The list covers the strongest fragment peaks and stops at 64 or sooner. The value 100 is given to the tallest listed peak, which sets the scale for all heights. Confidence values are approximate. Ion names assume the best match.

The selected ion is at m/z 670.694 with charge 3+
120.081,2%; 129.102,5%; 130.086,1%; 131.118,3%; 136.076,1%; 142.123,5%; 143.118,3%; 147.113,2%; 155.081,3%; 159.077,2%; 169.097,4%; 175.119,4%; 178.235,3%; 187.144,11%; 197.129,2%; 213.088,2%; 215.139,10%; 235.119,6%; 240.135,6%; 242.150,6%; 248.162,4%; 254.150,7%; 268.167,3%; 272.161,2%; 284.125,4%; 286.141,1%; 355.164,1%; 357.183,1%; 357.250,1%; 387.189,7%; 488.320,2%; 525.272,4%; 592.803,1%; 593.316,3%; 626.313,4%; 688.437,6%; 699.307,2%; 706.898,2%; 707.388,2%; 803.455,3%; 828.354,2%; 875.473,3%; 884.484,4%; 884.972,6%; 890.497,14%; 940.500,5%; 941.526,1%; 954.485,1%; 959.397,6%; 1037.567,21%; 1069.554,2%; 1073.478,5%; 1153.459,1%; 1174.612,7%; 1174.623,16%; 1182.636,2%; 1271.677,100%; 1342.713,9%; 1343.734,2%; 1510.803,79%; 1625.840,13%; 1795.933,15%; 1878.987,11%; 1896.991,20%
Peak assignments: 175.119 y(1) +R | 488.320 y(4) +TLV | 688.437 y(6) +TV | 890.497 y(8) +SD | 1037.567 y(9) +F | 1174.623 y(10) +H | 1271.677 y(11) +P | 1342.713 y(12) +A | 1510.803 y(14) +PA | 1625.840 y(15) +D | 1795.933 y(17) +GL | 1896.991 y(18) +T | 215.139 b(2) +IT | 272.161 b(3) +G | 1878.987 y(18)-H2O | 197.129 b(2)-H2O | 254.150 b(3)-H2O | 187.144 a(2) | 159.077 TG internal | 169.097 PA internal | 213.088 DP internal | 235.119 PH internal | 240.135 PAA internal | 284.125 DPA internal | 286.141 GLD internal | 355.164 DPAA internal | 387.189 TGLD internal | 120.081 immonium F
Match: ITGLDPAAPHFSDTVTLVR (very high)
PTMs: none; Formula: C90H144N24O28; Monoisotopic mass: 2009.0582 Da; Matched intensity: 77%; Protein: Pancreatic lipase-related protein 2 (LOC113502490, A0A7E5WGP4); Organism: Trichoplusia ni; Order not fixed by the main ion series: P6-A7, S12-D13, T14-V15, T16-V18

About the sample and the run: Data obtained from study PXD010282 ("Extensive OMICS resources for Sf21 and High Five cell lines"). The study's record names Spodoptera frugiperda and Trichoplusia ni. Sample conditions: strain: High Five; material: cells; extract: tryptic peptides, high pH reversed-phase prefractionated; method: MaxQuant Andromeda peak list, HCD FTMS. Proteins were proteolysed with trypsin. Charge deconvolution was applied to those fragments whose charge was readable.